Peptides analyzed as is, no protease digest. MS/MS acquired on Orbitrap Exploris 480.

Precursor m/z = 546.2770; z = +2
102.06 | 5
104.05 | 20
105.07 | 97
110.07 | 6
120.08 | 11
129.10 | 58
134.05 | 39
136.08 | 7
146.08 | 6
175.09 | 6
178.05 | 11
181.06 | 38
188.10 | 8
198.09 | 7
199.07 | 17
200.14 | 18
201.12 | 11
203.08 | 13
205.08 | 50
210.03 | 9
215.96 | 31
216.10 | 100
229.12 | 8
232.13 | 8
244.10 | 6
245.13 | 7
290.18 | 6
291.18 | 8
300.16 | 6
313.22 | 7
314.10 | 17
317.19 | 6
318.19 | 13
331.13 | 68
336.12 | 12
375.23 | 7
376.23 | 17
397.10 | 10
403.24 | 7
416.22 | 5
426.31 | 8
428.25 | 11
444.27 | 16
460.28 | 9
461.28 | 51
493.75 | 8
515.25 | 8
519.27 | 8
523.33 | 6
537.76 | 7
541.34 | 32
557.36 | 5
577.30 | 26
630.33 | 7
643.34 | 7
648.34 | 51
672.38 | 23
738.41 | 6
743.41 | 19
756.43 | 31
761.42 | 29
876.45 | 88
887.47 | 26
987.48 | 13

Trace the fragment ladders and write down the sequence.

The neutral mass is 1090.539 Da for the 2+ precursor at m/z 546.2770.

y-ion ladder, read starting at the C-terminus, from H2O plus a proton (19.018):
y1 134.05: +115.03 = D
y2 205.08: +71.03 = A
y3 336.12: +131.04 = M
y5 577.30: +241.18 = perhaps K + L/I (order unknown)
y6 648.34: +71.04 = A
y7 761.42: +113.08 = L/I
y8 876.45: +115.03 = D
Delta (MH+ - last y): 215.10 = perhaps N + T, or Q + S (order unknown)

From the N-terminus, the b series, with one proton (1.007) as its origin:
b2 216.10: +215.09 = perhaps N + T, or Q + S (order unknown)
b3 331.13: +115.03 = D
b5 515.25: +184.12 = perhaps A + L/I (order unknown)
b6 643.34: +128.09 = K
b7 756.43: +113.09 = L/I
b8 887.47: +131.04 = M
Remaining mass between the last b ion and MH+ - H2O: 186.07 = perhaps W, or A + D, or E + G (order unknown)

Together the steps give [215.09 Da]DLAKLMAD, with each open stretch written as its mass. L stands for leucine or isoleucine, which have the same mass.

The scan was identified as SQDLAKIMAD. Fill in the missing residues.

SQ weighs 215.091, for the gap of 215.09.
Whole peptide: calculated 1090.533 Da, measured 1090.539.

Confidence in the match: high, 99%
Explained peaks: 104.05 = imm. M, 134.05 = y1, 175.09 = int MA-CO, 188.10 = a2, 198.09 = b2-H2O, 199.07 = b2-NH3, 200.14 = int AK, 201.12 = int DL-CO, 203.08 = int MA, 205.08 = y2, 216.10 = b2, 229.12 = int DL, 244.10 = int QD, 245.13 = int IM, 300.16 = int DLA, 313.22 = int LAK, 314.10 = b3-NH3, 331.13 = b3, 336.12 = y3, 426.31 = int LAKI, 428.25 = int DLAK, 493.75 = y9-H2O++, 515.25 = b5, 537.76 = precursor-NH3++, 577.30 = y5, 630.33 = y6-H2O, 643.34 = b6, 648.34 = y6, 738.41 = b7-H2O, 743.41 = y7-H2O, 756.43 = b7, 761.42 = y7, 876.45 = y8, 887.47 = b8, 987.48 = y9-NH3